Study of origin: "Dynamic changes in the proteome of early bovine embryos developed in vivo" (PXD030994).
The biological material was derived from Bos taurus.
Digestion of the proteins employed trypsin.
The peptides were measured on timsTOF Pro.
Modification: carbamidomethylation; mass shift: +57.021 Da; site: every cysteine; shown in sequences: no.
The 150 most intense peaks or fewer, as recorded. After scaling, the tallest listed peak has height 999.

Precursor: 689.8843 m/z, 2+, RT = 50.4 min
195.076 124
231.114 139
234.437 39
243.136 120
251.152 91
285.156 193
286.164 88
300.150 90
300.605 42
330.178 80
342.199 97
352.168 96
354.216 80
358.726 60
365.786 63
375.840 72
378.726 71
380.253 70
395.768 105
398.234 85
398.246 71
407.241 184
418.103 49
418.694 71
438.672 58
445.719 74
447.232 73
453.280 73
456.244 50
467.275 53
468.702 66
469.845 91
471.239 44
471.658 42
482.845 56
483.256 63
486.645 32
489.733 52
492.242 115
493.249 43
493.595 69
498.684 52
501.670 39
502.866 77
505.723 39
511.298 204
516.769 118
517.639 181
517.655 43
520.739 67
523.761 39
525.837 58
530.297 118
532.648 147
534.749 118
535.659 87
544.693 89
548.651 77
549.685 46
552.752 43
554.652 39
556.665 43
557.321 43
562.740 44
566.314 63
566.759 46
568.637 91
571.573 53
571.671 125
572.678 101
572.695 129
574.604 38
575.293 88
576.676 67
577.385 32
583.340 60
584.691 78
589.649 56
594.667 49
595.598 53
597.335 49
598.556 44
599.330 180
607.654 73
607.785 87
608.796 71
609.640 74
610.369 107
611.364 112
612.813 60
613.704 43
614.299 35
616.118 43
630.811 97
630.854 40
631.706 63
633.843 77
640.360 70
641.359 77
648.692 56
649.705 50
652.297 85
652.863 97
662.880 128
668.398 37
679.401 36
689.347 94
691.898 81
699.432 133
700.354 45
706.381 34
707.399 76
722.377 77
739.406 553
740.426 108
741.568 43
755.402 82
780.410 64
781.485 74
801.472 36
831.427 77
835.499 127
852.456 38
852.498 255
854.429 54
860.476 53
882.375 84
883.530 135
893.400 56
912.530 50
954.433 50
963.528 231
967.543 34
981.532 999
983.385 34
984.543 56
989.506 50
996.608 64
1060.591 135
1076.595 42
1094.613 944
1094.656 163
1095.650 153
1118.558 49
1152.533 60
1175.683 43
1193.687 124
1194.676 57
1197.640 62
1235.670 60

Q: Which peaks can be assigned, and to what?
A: 285.156: b3; 342.199: internal-VLE; 398.234: b4; 456.244: internal-LEVN; 511.298: y4; 597.335: y10++; 610.369: y5; 640.360: b6; 652.863: y11-NH3++; 722.377: y6-NH3; 739.406: y6; 852.498: y7; 963.528: y8-H2O; 981.532: y8; 1076.595: y9-H2O; 1094.613: y9; 1175.683: y10-H2O; 1193.687: y10

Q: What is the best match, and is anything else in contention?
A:
1. GQVLELEVNLHK | very high